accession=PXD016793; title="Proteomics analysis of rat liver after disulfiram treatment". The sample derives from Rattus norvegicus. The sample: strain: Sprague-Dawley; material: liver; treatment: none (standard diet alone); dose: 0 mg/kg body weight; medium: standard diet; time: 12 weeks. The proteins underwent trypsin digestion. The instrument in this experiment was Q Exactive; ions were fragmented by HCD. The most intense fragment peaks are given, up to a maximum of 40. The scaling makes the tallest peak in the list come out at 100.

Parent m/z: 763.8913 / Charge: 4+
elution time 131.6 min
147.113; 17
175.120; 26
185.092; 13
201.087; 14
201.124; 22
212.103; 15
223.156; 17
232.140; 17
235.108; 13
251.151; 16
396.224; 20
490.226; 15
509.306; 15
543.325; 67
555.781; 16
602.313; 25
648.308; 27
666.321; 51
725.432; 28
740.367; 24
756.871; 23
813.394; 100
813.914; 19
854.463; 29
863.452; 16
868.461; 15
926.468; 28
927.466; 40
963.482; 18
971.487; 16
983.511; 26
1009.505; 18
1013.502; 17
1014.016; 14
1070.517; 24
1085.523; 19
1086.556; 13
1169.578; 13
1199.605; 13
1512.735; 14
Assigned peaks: y1 +R (175.120), y2 +G (232.140), y4 +EE (490.226), y6 +HL (740.367), y7 +K (868.461), y9 +SD (1070.517), y10 +V (1169.578), y13 +SQQ (1512.735), y13 2+ (756.871), y16 2+ +EVI (927.466), y18 2+ +TA (1013.502), b2 +HI (251.151), b6 (666.321), b7 +F (813.394), b8 +L (926.468), b11 +TTA (1199.605), b6-H2O (648.308), b9-H2O (1009.505), b10-H2O 2+ (555.781), b18-NH3 2+ (983.511), a2 (223.156), internal-AE (201.087), internal-IS (201.124)
Sequence: HINDSVFLTTAEVISQQVSDKHLEEGR
P(correct): 99%
Mods: none | Intensity explained: 62% | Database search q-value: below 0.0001 | From protein: NADP-dependent malic enzyme (Me1, P13697) | Location: 472-498 | Observed mass: 3051.536 Da | Order taken from the database: H1-I2, N3-V6, T10-A11, E12-I14, S15-Q17, S19-D20, H22-L23